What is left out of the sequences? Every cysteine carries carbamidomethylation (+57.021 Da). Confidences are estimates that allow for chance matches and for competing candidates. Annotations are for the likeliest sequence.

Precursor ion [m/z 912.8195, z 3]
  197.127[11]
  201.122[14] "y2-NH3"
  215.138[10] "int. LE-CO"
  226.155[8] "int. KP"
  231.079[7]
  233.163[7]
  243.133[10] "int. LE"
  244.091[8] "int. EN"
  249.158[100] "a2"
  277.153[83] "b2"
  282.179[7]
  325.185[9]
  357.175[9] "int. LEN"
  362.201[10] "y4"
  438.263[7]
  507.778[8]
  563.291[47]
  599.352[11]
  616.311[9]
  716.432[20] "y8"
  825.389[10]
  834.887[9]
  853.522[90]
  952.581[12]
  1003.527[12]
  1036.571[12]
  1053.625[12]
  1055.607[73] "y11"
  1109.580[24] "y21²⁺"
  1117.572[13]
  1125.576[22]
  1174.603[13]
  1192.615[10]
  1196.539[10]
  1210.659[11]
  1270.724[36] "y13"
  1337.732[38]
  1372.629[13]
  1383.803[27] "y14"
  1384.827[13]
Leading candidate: YLLENVDYDEVLSKPLEGALLSGAK
Est. probability: 0.90
Theoretical neutral mass: 2735.4269 Da
Intensity explained: 50%
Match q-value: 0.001
Protein's organism: Phaeocystis antarctica
Observed mass: 2735.437 Da
Residues the ladder does not order: Y1-L2, L3-E4, N5-V11, S13-K14, P15-E17, G18-L21, S22-K25

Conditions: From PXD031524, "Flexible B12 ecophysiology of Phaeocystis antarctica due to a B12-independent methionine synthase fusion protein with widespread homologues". The sample material stems from Phaeocystis antarctica. The proteins were cleaved with trypsin. Recorded on Q Exactive.